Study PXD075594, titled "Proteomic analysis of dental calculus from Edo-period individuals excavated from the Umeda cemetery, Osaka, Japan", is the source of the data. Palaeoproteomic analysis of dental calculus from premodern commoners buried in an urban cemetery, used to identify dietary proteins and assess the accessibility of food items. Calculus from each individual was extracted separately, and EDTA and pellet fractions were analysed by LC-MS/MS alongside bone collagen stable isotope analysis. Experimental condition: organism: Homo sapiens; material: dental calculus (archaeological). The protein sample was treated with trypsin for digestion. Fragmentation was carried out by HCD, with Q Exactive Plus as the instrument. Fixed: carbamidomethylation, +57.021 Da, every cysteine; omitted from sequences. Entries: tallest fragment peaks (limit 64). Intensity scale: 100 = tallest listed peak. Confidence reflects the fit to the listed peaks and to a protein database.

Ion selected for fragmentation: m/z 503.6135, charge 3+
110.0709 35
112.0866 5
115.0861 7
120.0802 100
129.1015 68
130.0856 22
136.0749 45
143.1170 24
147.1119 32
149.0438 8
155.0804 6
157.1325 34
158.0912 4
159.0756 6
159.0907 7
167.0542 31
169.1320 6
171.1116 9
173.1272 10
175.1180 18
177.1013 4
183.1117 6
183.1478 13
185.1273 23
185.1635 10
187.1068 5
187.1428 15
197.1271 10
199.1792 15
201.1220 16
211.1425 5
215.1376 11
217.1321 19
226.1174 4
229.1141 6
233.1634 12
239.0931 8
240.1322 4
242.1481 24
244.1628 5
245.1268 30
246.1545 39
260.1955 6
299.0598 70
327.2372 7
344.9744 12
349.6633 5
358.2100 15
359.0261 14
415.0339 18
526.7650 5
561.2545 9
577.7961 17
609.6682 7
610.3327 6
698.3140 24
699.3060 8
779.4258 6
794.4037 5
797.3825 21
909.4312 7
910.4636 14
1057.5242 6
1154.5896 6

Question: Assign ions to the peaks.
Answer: 110.0709 imm H, 112.0866 imm R-17, 120.0802 imm F, 157.1325 a2, 158.0912 y1-17, 175.1180 y1, 185.1273 b2, 242.1481 b3, 246.1545 y2, 349.6633 y6(2+), 358.2100 IPF internal, 561.2545 y5, 577.7961 y10(2+), 698.3140 y6, 797.3825 y7, 910.4636 y8, 1057.5242 y9, 1154.5896 y10

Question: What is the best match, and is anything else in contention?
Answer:
#1 LAGIPFIVHEAN[Deamidated]AR - almost certain

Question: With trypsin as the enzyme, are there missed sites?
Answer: No missed sites.